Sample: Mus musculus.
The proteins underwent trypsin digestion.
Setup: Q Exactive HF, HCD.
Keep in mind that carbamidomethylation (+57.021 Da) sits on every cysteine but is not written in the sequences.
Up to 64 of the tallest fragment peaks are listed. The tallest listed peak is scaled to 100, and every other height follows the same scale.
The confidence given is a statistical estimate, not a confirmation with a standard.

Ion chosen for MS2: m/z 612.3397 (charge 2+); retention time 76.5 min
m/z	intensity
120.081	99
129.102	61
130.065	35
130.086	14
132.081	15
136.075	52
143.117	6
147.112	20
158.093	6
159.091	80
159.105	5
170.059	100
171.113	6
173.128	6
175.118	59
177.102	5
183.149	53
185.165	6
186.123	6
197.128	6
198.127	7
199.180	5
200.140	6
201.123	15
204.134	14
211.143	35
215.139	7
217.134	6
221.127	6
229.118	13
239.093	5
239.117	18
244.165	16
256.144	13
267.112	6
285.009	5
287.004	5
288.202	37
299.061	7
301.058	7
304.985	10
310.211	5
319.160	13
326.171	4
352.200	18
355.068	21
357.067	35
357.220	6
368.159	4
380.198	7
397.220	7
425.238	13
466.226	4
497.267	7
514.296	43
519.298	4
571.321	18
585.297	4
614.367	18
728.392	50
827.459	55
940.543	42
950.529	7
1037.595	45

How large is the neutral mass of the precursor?
From (m/z − 1.00728) × 2 we get 1222.665 Da.

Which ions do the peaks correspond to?
  158.09 y_1-17
  159.09 immonium W
  175.12 y_1
  256.14 a_2
  310.21 int PLV
  397.22 b_3
  425.24 int PLVD
  497.27 y_4-17
  514.30 y_4
  519.30 y_9(2+)
  728.39 y_6
  827.46 y_7
  940.54 y_8
  1037.60 y_9

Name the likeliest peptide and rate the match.
WPLVDVPLER (near certain)

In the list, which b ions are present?
b3.

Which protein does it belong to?
TPR and ankyrin repeat-containing protein 1 (Trank1, Q8BV79), residues 1681 to 1690.